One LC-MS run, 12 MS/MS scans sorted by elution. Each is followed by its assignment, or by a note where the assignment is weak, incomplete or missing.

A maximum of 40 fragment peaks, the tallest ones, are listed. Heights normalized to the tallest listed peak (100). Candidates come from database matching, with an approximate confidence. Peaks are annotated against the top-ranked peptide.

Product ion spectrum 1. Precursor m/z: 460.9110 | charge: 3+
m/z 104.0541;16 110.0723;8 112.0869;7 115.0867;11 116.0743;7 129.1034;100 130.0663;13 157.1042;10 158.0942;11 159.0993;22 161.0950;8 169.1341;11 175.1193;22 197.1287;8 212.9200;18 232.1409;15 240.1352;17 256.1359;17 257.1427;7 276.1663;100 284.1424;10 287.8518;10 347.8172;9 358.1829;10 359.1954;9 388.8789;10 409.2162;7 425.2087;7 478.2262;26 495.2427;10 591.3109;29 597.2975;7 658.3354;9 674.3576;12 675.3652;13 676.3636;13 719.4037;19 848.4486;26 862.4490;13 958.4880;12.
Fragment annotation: 175.1193 is y1+ +R, 276.1663 is y2+ +T, 478.2262 is y4+ +SD, 591.3109 is y5+ +L, 719.4037 is y6+ +K, 848.4486 is y7+ +E, 158.0942 is y1-NH3+, 104.0541 is imm. M, 112.0869 is imm. R-NH3
Possible peptides:
  MKSSVEKLSDTR [98%]
Calculated monoisotopic mass: 1379.7079 Da
Matched intensity: 37%
Backbone bonds with an ion: 6 of 11
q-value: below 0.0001
Stretches of unproven order: M1-V5, S9-D10

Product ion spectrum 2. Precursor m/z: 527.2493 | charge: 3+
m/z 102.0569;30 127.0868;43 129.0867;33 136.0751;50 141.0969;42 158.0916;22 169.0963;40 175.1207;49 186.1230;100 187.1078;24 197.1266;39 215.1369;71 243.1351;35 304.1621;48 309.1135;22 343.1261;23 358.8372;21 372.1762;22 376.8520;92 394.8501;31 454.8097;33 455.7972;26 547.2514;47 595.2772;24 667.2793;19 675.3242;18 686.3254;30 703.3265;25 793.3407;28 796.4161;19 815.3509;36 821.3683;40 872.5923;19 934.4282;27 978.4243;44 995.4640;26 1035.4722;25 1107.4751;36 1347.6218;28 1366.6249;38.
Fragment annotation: 175.1207 is y1+ +R, 304.1621 is y2+ +E, 547.2514 is y4+ +NE, 995.4640 is y7+ +YER, 1366.6249 is y10+ +EIE, 703.3265 is b11++, 158.0916 is y1-NH3+, 686.3254 is y5-NH3+, 815.3509 is y6-NH3+, 978.4243 is y7-NH3+, 1107.4751 is y8-NH3+, 186.1230 is a2+, 102.0569 is imm. E, 136.0751 is imm. Y
Possible peptides:
  NVEIEYERNEER [90%]
Calculated monoisotopic mass: 1578.7274 Da
Matched intensity: 41%
Backbone bonds with an ion: 5 of 11
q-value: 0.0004
Stretches of unproven order: N1-V2, E3-E5, Y6-R8, N9-E10

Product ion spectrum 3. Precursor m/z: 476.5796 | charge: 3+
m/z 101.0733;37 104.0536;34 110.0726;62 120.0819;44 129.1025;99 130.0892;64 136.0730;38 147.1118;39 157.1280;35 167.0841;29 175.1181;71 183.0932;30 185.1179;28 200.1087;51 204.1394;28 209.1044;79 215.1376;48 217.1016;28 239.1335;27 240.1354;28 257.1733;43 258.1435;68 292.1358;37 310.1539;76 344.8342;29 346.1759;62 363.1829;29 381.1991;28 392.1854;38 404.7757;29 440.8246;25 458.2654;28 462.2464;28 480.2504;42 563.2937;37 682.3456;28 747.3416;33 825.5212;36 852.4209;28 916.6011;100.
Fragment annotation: 147.1118 is y1+ +K, 209.1044 is b2+ +AH, 310.1539 is b3+ +T, 480.2504 is b5+ +AV, 129.1025 is y1-H2O+, 258.1435 is y2-NH3+, 292.1358 is b3-H2O+, 363.1829 is b4-H2O+, 462.2464 is b5-H2O+, 563.2937 is b6-H2O+, 346.1759 is b7-H2O++, 104.0536 is imm. M, 110.0726 is imm. H
Possible peptides:
  AHTAVTQMEIAQK [90%]
Calculated monoisotopic mass: 1426.7238 Da
Matched intensity: 40%
Backbone bonds with an ion: 4 of 12
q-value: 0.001
Stretches of unproven order: A1-H2, A4-V5, T6-Q12

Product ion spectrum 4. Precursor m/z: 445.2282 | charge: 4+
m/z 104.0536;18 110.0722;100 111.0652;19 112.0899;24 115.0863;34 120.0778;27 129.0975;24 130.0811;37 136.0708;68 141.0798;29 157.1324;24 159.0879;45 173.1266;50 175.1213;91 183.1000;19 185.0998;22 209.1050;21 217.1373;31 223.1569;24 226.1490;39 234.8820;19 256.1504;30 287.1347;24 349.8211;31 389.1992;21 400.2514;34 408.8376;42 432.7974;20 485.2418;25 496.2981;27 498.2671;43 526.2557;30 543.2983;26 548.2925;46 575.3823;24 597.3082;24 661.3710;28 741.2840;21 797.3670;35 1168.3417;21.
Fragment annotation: 175.1213 is y1+ +R, 496.2981 is y4+ +AHL, 389.1992 is b3+ +RMT, 526.2557 is b4+ +H, 797.3670 is b7+ +AAE, 104.0536 is imm. M, 110.0722 is imm. H
Possible peptides:
  RMTHAAETTPWAHLR [90%]
Calculated monoisotopic mass: 1776.8842 Da
Matched intensity: 24%
Backbone bonds with an ion: 5 of 14
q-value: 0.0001
Stretches of unproven order: R1-T3, A5-E7, T8-W11, A12-L14

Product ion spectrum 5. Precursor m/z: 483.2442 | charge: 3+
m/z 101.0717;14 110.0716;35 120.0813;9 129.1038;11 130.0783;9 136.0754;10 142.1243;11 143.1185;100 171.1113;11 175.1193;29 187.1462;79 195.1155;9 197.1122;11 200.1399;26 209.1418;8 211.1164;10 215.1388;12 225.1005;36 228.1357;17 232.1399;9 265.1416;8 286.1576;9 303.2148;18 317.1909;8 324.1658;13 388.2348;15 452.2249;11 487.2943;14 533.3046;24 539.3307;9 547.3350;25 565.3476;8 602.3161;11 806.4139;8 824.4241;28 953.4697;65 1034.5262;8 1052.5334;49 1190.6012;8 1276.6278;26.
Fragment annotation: 175.1193 is y1+ +R, 317.1909 is y3+ +AA, 388.2348 is y4+ +A, 487.2943 is y5+ +V, 602.3161 is y6+ +D, 452.2249 is y9++ +TAE
Possible peptides:
  MGVAVSTAEDVAAAR [90%]
Calculated monoisotopic mass: 1446.7137 Da
Matched intensity: 11%
Backbone bonds with an ion: 6 of 14
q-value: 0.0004
Stretches of unproven order: M1-S6, T7-E9

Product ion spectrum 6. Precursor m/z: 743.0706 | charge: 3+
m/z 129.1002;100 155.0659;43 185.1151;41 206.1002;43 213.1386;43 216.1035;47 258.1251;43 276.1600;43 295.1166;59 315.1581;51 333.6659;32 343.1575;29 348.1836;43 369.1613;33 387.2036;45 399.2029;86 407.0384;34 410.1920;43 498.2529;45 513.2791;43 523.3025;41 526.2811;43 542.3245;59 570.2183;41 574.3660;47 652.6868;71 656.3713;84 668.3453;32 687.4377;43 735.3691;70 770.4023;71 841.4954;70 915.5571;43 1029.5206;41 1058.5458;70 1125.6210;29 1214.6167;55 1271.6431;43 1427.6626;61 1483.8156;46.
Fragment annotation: 276.1600 is y2+ +EK, 574.3660 is y5+ +GIK, 687.4377 is y6+ +I, 915.5571 is y8+ +DI, 656.3713 is b6+, 770.4023 is b7+ +N, 1427.6626 is b13+
Possible peptides:
  VERGTLNVNDDVDIIGIKEK [90%]
Calculated monoisotopic mass: 2226.1856 Da
Matched intensity: 20%
Backbone bonds with an ion: 7 of 19
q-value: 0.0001
Stretches of unproven order: V1-L6, V8-V12, G16-K18, E19-K20

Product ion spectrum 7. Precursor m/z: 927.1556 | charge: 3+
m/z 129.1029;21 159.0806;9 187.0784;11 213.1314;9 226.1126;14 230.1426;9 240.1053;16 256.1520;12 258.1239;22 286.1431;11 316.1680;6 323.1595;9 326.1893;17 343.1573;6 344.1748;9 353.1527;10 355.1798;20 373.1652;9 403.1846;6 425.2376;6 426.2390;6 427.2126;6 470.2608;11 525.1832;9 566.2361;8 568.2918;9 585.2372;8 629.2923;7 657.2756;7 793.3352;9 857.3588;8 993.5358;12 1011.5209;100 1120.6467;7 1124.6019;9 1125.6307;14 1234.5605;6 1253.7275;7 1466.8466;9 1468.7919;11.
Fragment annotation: 1011.5209 is y10+, 1124.6019 is y11+ +I, 1466.8466 is y14+ +LTK, 286.1431 is b3+ +DAV
Possible peptides:
  DAVVGVPEQETSTLTKIPAGPVEQASR [60%]
  anything else [40%]

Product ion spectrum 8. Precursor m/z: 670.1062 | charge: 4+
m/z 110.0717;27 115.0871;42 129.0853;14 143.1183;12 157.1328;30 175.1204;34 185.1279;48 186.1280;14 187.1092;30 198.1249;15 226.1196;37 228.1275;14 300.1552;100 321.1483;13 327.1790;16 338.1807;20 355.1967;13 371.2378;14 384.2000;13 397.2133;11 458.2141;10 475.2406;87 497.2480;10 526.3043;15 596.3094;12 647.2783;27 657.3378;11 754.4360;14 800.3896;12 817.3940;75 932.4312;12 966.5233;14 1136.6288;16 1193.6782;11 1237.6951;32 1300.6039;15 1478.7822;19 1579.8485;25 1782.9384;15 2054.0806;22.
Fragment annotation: 175.1204 is y1+ +R, 338.1807 is y2+ +Y, 475.2406 is y3+ +H, 647.2783 is y5+ +GD, 817.3940 is y7+ +GL, 932.4312 is y8+ +D, 1300.6039 is y12+, 1782.9384 is y16+, 2054.0806 is y19+ +TGI, 185.1279 is b2+ +IA, 300.1552 is b3+ +D, 458.2141 is y3-NH3+, 157.1328 is a2+, 198.1249 is int(PQ-CO), 226.1196 is int(PQ), 110.0717 is imm. H
Possible peptides:
  IADVPQTGINVLRGPTLDGLGDHYR [90%]
Calculated monoisotopic mass: 2676.3984 Da
Matched intensity: 59%
Backbone bonds with an ion: 11 of 24
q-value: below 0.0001
Stretches of unproven order: I1-A2, V4-Q6, T7-I9, N10-R13, G14-L17, G19-L20, G21-D22

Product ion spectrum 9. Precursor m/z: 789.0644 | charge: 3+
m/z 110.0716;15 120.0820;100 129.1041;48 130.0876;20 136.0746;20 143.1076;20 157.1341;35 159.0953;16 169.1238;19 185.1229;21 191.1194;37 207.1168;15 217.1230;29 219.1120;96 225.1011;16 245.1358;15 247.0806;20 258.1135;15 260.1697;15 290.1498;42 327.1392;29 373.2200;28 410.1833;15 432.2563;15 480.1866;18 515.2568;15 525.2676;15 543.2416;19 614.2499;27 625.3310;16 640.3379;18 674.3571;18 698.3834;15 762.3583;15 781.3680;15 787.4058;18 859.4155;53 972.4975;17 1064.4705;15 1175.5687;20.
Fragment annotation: 762.3583 is y7+, 859.4155 is y8+ +P, 972.4975 is y9+ +L, 219.1120 is b2+ +FA, 290.1498 is b3+ +A, 130.0876 is y1-NH3+, 191.1194 is a2+, 373.2200 is int(PFK), 120.0820 is imm. F
Possible peptides:
  FAAIMDAPFKVSDLPNDTDAVK [60%]
  anything else [40%]

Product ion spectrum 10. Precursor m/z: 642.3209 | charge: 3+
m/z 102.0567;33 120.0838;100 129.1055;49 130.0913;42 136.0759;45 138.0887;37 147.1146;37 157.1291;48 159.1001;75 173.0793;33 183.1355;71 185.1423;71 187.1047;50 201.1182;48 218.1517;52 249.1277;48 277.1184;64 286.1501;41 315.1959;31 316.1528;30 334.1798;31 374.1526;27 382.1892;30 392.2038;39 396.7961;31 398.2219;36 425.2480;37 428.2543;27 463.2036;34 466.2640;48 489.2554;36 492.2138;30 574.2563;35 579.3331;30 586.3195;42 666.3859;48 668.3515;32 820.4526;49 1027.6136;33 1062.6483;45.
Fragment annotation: 147.1146 is y1+ +K, 218.1517 is y2+ +A, 466.2640 is y4+ +TF, 666.3859 is y6+ +SL, 820.4526 is y8+ +GP, 187.1047 is b2+ +SV, 334.1798 is b3+ +F, 102.0567 is imm. E, 120.0838 is imm. F
Possible peptides:
  SVFEVEADEVGPSLTFAK [90%]
Calculated monoisotopic mass: 1923.9466 Da
Matched intensity: 26%
Backbone bonds with an ion: 7 of 17
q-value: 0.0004
Stretches of unproven order: S1-V2, E4-V10, G11-P12, S13-L14, T15-F16

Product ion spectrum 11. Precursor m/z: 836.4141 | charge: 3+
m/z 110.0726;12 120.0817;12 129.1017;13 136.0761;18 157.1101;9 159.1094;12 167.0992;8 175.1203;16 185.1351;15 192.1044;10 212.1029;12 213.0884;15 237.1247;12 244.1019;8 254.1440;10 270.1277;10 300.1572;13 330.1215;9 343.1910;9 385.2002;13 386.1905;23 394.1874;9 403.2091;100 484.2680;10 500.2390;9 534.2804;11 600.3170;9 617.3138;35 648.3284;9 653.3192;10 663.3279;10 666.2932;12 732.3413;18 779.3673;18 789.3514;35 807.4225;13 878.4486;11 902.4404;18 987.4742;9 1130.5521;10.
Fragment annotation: 175.1203 is y1+ +R, 403.2091 is y3+ +PM, 617.3138 is y5+ +VD, 732.3413 is y6+ +D, 789.3514 is y7+ +G, 902.4404 is y8+ +I, 1130.5521 is y10+ +DL, 807.4225 is b7+, 157.1101 is y1-H2O+, 385.2002 is y3-H2O+, 386.1905 is y3-NH3+, 300.1572 is y5-H2O++, 237.1247 is a2+, 213.0884 is int(PD), 500.2390 is int(PDTSV), 136.0761 is imm. Y
Possible peptides:
  YTEKLATPDTSVADLIGDVDPMR [90%]
Calculated monoisotopic mass: 2506.2261 Da
Matched intensity: 58%
Backbone bonds with an ion: 8 of 22
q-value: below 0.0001
Stretches of unproven order: Y1-T7, P8-A13, D14-L15, V19-D20, P21-M22

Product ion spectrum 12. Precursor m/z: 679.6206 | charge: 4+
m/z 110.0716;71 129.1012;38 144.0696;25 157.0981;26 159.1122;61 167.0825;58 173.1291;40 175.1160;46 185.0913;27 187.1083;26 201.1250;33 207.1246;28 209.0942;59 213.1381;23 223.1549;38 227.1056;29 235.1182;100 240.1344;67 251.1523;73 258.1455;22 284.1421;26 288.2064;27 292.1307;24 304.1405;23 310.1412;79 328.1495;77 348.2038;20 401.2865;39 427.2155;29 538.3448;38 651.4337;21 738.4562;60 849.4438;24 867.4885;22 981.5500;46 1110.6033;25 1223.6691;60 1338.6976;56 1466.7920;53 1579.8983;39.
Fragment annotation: 175.1160 is y1+ +R, 288.2064 is y2+ +L, 401.2865 is y3+ +I, 538.3448 is y4+ +H, 651.4337 is y5+ +I, 738.4562 is y6+ +S, 867.4885 is y7+ +E, 981.5500 is y8+ +N, 1110.6033 is y9+ +E, 1223.6691 is y10+ +L, 1338.6976 is y11+ +D, 1466.7920 is y12+ +K, 1579.8983 is y13+ +L, 227.1056 is b2-H2O+, 328.1495 is b3-H2O+, 427.2155 is b4-H2O+, 157.0981 is int(SP-CO), 159.1122 is int(SV-CO), 167.0825 is int(SP-H2O), 173.1291 is int(TV-CO), 185.0913 is int(SP), 187.1083 is int(SV), 201.1250 is int(TV), 207.1246 is int(PH-CO), 235.1182 is int(PH), 240.1344 is int(VAS-H2O), 258.1455 is int(VAS), 348.2038 is int(PHL), 110.0716 is imm. H
Possible peptides:
  (ac)-TTTVASVLSPHLKDLENESIHILR [99%]
Calculated monoisotopic mass: 2714.4603 Da
Matched intensity: 74%
Backbone bonds with an ion: 13 of 23
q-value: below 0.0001
Stretches of unproven order: T1-H11

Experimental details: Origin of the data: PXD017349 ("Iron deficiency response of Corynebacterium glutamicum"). The biological material was derived from Corynebacterium glutamicum ATCC 13032. Conditions of this sample: strain: ATCC 13032; genotype: wild type; material: cells; medium: glucose minimal medium; time: late exponential phase; treatment: regular iron; dose: 36 µM iron. The proteins were cleaved with trypsin. MS instrument: TripleTOF 6600.